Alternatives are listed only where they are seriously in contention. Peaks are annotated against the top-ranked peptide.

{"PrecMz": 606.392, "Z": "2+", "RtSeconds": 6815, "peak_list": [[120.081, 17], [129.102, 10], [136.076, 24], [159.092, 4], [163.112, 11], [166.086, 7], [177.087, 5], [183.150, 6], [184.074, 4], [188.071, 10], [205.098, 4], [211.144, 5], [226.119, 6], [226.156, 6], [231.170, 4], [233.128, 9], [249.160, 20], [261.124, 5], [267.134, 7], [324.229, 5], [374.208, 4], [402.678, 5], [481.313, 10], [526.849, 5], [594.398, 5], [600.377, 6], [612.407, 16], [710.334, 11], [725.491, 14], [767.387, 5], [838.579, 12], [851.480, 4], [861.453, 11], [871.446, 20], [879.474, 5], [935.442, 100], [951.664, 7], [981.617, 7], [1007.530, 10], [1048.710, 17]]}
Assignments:
y2 +VL 231.170
y6 612.407
y7 +L 725.491
y8 +L 838.579
y9 +L 951.664
y10 +P 1048.710
b2 +YP 261.124
b3 +L 374.208
b5 +LL 600.377
b9 981.617
a2 233.128
internal-PLL 324.229
internal-PKGVV 481.313
imm. Y 136.076
Putative IDs:
1. YPLLLPKGVVL (prob. 99%)
PTMs: none | Chemical formula: C61H102N12O13 | Theoretical neutral mass: 1210.7689 Da | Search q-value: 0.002 | Stretches of unproven order: P6-V9, V10-L11

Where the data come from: Taxonomy: Homo sapiens. Experimental condition: material: primary tumor tissue (colon); clinical group: colorectal adenocarcinoma; extract: HLA class I peptides (W6/32 immunoprecipitation). The analysis was done without digesting the sample with a protease. Measurements were performed with Orbitrap Ascend as the instrument.